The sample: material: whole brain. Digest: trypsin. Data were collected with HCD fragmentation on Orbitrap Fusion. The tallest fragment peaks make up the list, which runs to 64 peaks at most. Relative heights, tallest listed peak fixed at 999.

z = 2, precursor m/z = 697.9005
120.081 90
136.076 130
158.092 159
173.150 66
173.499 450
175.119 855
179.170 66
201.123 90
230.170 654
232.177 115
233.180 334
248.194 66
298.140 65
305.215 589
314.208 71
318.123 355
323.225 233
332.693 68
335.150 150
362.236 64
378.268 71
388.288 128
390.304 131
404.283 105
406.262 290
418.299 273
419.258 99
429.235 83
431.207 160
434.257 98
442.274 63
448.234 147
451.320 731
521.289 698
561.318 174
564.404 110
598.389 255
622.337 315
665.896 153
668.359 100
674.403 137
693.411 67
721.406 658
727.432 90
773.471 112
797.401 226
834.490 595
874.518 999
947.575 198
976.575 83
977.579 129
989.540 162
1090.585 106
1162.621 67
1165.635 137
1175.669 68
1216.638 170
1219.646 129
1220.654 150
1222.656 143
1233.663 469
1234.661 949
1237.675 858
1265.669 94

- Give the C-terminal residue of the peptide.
  That is arginine (R).

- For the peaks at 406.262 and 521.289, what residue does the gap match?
  The match is aspartate (D): gap 115.027, residue mass 115.027.

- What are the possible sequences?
  [TMTpro]-TDTVIILC[Carbamidomethyl]R
Confidence: secure

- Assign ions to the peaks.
  y1 175.119
y2 335.150
y3 448.234
y4 561.318
y5 674.403
y6 773.471
y7 874.518
y8 989.540
b1 406.262
b2 521.289
b3 622.337
b4 721.406
b5 834.490
b6 947.575
y1-NH3 158.092
y2-NH3 318.123
y3-NH3 431.207
a1 378.268
a4 693.411
TVI internal 314.208
DTVI internal 429.235
tag ion 305.215